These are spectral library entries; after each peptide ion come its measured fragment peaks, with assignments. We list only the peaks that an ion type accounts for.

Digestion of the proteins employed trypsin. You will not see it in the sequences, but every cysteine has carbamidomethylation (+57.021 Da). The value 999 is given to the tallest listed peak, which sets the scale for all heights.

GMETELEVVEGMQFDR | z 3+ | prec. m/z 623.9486
1. 161.074;314 (a_2+)
2. 175.119;434 (y_1+)
3. 187.071;35 (int. EG)
4. 189.070;236 (b_2+)
5. 201.124;192 (int. EV-CO)
6. 213.087;89 (int. ET-H2O)
7. 215.138;103 (int. EL-CO)
8. 229.118;215 (int. EV)
9. 231.097;136 (int. ET)
10. 243.134;154 (int. EL)
11. 290.146;95 (y_2+)
12. 300.101;56 (b_3-H2O+)
13. 318.111;63 (b_3+)
14. 342.129;78 (int. ETE-H2O)
15. 342.201;56 (int. LEV)
16. 344.183;54 (int. TEL)
17. 360.140;34 (int. ETE)
18. 437.213;326 (y_3+)
19. 473.221;95 (int. ETEL)
20. 548.242;106 (y_4-NH3+)
21. 565.273;375 (y_4+)
22. 643.276;58 (b_6-H2O+)
23. 661.282;75 (b_6+)
24. 696.318;177 (y_5+)
25. 753.334;999 (y_6+)
26. 772.313;112 (b_7-H2O+)
27. 790.325;176 (b_7+)
28. 864.364;126 (y_7-H2O+)
29. 871.386;90 (b_8-H2O+)
30. 882.377;888 (y_7+)
31. 981.446;390 (y_8+)
32. 1080.513;144 (y_9+)
33. 1209.552;68 (y_10+)
Certainty: 0.99

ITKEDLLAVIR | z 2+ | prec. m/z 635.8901
1. 102.055;250 (imm E)
2. 175.118;445 (y_1+)
3. 187.143;152 (a_2+)
4. 197.128;62 (b_2-H2O+)
5. 215.138;309 (b_2+)
6. 341.181;85 (int. TKE-H2O)
7. 359.192;145 (int. TKE)
8. 458.305;475 (y_4+)
9. 474.218;212 (int. TKED)
10. 569.290;82 (b_5-H2O+)
11. 571.390;717 (y_5+)
12. 587.302;156 (b_5+)
13. 684.474;999 (y_6+)
14. 700.392;72 (b_6+)
Certainty: 0.98

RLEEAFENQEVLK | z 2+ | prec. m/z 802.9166
1. 120.081;195 (imm F)
2. 129.102;980 (y_1-H2O+)
3. 130.086;423 (y_1-NH3+)
4. 147.113;891 (y_1+)
5. 242.186;85 (y_2-H2O+)
6. 260.197;855 (y_2+)
7. 359.264;313 (y_3+)
8. 372.152;168 (int. ENQ)
9. 399.237;86 (b_3+)
10. 495.234;95 (b_8++)
11. 550.753;97 (b_9-NH3++)
12. 559.265;410 (b_9++)
13. 599.314;340 (b_5+)
14. 615.277;237 (b_10-NH3++)
15. 623.789;579 (b_10++)
16. 673.324;85 (b_11++)
17. 730.410;86 (y_6+)
18. 746.386;377 (b_6+)
19. 794.406;542 (precursor-NH3++)
20. 875.427;502 (b_7+)
21. 989.471;229 (b_8+)
22. 1117.520;264 (b_9+)
23. 1218.572;100 (a_10+)
24. 1246.571;999 (b_10+)
25. 1317.642;91 (y_11-H2O+)
26. 1345.636;759 (b_11+)
27. 1430.733;161 (y_12-H2O+)
28. 1458.710;362 (b_12+)
Certainty: 0.99

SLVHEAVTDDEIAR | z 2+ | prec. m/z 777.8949
1. 110.071;527 (imm H)
2. 173.128;196 (a_2+)
3. 175.119;194 (y_1+)
4. 201.123;305 (b_2+)
5. 237.135;131 (int. VH)
6. 239.113;39 (int. HE-CO)
7. 249.097;55 (int. HE-H2O)
8. 267.108;226 (int. HE)
9. 300.191;48 (b_3+)
10. 338.145;60 (int. HEA)
11. 359.239;50 (y_3+)
12. 366.177;57 (int. VHE)
13. 488.282;168 (y_4+)
14. 538.300;74 (a_5+)
15. 566.292;331 (b_5+)
16. 603.308;194 (y_5+)
17. 619.296;57 (y_11-H2O++)
18. 628.297;999 (y_11++)
19. 637.330;209 (b_6+)
20. 677.833;236 (y_12++)
21. 718.339;100 (y_6+)
22. 734.373;43 (y_13++)
23. 768.881;144 (precursor-H2O++)
24. 819.384;375 (y_7+)
25. 918.452;328 (y_8+)
26. 952.467;40 (b_9+)
27. 989.487;775 (y_9+)
28. 1100.513;113 (y_10-H2O+)
29. 1118.530;703 (y_10+)
30. 1255.589;337 (y_11+)
31. 1354.658;43 (y_12+)
Certainty: 0.99

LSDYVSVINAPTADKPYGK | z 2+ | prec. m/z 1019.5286
1. 147.113;66 (y_1+)
2. 204.135;289 (y_2+)
3. 298.140;82 (b_3-H2O+)
4. 316.149;266 (b_3+)
5. 366.130;236 (int. SDY)
6. 451.218;352 (a_4+)
7. 464.253;427 (y_4+)
8. 465.197;218 (int. SDYV)
9. 479.212;246 (b_4+)
10. 513.264;295 (int. PTADK)
11. 550.284;133 (a_5+)
12. 578.279;251 (b_5+)
13. 592.345;295 (y_5+)
14. 647.303;347 (b_6-H2O+)
15. 707.372;83 (y_6+)
16. 746.365;79 (b_7-H2O+)
17. 764.376;114 (b_7+)
18. 976.508;969 (y_9+)
19. 1011.027;407 (precursor-NH3++)
20. 1047.544;461 (y_10+)
21. 1062.534;234 (b_10+)
22. 1144.562;91 (y_11-NH3+)
23. 1161.590;915 (y_11+)
24. 1274.683;999 (y_12+)
25. 1373.746;227 (y_13+)
26. 1460.783;865 (y_14+)
27. 1559.816;114 (y_15+)
Certainty: 0.99